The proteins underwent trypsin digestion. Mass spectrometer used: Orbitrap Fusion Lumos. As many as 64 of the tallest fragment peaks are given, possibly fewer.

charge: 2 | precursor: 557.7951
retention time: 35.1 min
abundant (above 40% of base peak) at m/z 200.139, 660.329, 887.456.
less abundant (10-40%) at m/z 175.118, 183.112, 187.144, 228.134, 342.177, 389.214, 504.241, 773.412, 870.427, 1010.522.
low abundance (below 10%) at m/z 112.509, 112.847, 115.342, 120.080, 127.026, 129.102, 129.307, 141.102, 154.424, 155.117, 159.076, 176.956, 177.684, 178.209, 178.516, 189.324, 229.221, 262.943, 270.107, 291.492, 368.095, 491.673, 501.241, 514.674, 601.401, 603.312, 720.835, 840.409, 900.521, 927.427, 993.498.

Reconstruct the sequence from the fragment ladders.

In neutral form, the 2+ precursor at m/z 557.7951 has a mass of 1113.576 Da.

y ladder as read from the C-terminus, with water plus a proton (19.018) as the base:
y1 175.118: +156.100 = R
y3 389.214: +214.096 = a gap that could be D + V
y4 504.241: +115.027 = D
y5 603.312: +99.071 = V
y6 660.329: +57.017 = G
y7 773.412: +113.083 = L/I
y8 887.456: +114.044 = N
Remainder from the last y ion to MH+: 227.13 = a gap that could be A + R, or L/I + N, or Q + V

In the b series, reading runs from the N-terminus and begins at a proton (1.007):
b2 228.134: +227.127 = a gap that could be A + R, or L/I + N, or Q + V
b3 342.177: +114.043 = N

What the steps support is [gap 227.127]NLGVD[gap 214.096]R; they leave the rest open. Each L may be isoleucine.

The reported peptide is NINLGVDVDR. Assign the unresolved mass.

Gap 227.127 -> NI (227.127)
Gap 214.096 -> VD (214.095)
Total: 1113.578 Da calculated, 1113.576 Da from the precursor.

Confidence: secure, 99%
Ion assignments: y1 = 175.118, a2 = 200.139, b2 = 228.134, b3 = 342.177, y3 = 389.214, y4 = 504.241, y5 = 603.312, y6 = 660.329, y7 = 773.412, y8-17 = 870.427, y8 = 887.456